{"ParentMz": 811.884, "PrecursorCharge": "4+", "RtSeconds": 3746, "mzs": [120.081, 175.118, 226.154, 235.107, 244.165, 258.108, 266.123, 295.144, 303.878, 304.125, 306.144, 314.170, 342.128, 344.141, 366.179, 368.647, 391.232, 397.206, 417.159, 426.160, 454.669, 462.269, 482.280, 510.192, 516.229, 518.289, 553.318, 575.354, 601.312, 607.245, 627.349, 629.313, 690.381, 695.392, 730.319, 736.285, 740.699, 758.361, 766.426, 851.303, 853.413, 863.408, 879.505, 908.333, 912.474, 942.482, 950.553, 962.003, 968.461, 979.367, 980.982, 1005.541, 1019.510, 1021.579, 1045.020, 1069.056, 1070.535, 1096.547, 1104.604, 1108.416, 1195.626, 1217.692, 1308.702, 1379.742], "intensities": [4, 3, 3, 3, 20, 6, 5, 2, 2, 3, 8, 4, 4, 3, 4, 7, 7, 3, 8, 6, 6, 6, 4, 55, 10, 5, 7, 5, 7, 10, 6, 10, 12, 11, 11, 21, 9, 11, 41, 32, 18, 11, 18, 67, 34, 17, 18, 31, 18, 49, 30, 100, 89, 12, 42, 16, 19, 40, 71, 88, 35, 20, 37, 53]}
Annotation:
  244.165 y2 +PK
  391.232 y3 +F
  462.269 y4 +A
  575.354 y5 +I
  690.381 y6 +D
  968.461 y8 +DY
  1096.547 y9 +K
  1195.626 y10 +V
  1308.702 y11 +L
  1379.742 y12 +A
  912.474 y16++
  962.003 y17++ +V
  1019.510 y18++ +D
  1069.056 y19++ +V
  266.123 b2 +HQ
  510.192 b4 +ED
  607.245 b5 +P
  304.125 b5++
  736.285 b6 +E
  368.647 b6++
  851.303 b7 +D
  426.160 b7++
  908.333 b8 +G
  454.669 b8++
  979.367 b9 +A
  1108.416 b10 +E
  226.154 y2-H2O
  417.159 b7-H2O++
  258.108 int(QE)
  314.170 int(VDV)
  342.128 int(EDP)
  344.141 int(EVD)
  120.081 immonium F
Putative peptide: HQEDPEDGAEVDVSDIEALVKDYDIAFPK
Probability: 99%
PTMs: none
Chemical formula: C142H214N34O53
Theoretical neutral mass: 3243.5095 Da
Share of listed intensity explained: 60%
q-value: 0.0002
Source protein: Uncharacterized protein (PPAR00522_LOCUS11504, A0A7S0V208)
Residues: 165-193
Order not shown by the fragments: H1-Q2, E3-D4, S14-E17, D22-Y23, P28-K29

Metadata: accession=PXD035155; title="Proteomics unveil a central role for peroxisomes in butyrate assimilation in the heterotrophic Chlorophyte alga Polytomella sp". The sample originates from Polytomella sp. SAG 198.80. Sample details: strain: SAG 198.80; material: cells; medium: HAP medium with acetate (1 gC/L); time: exponential growth phase. Cleaved with trypsin. The mass spectrometer used for acquisition was Q Exactive HF.